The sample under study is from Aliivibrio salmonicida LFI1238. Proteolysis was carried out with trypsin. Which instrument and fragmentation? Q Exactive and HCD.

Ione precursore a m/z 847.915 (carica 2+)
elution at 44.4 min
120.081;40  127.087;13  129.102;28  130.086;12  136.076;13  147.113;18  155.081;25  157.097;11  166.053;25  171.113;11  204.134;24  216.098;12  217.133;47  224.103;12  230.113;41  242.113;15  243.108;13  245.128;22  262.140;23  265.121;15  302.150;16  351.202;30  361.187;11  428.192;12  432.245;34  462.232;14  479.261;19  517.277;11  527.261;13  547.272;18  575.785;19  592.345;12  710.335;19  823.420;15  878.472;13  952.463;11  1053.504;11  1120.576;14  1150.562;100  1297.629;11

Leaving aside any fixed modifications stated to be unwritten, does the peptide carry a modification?
None.

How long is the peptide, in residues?
16 residues.

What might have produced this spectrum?
VGSGPFPTELYDGLDK (prob. 99%)

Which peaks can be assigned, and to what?
120.081,F immonium
127.087,internal-GP-CO
129.102,a2
130.086,y1-NH3
136.076,Y immonium
147.113,y1
155.081,internal-GP
157.097,b2
171.113,internal-GL
217.133,internal-PF-CO
224.103,internal-SGP-H2O
242.113,internal-SGP
245.128,internal-PF
262.140,y2
302.150,internal-GPF
432.245,y4
527.261,y9++
547.272,y5
575.785,y10++
710.335,y6
823.420,y7
952.463,y8
1053.504,y9
1150.562,y10
1297.629,y11

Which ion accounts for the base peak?
Identity of m/z 1150.562: y10 - the last 10 residues (PTELYDGLDK), charge 1+.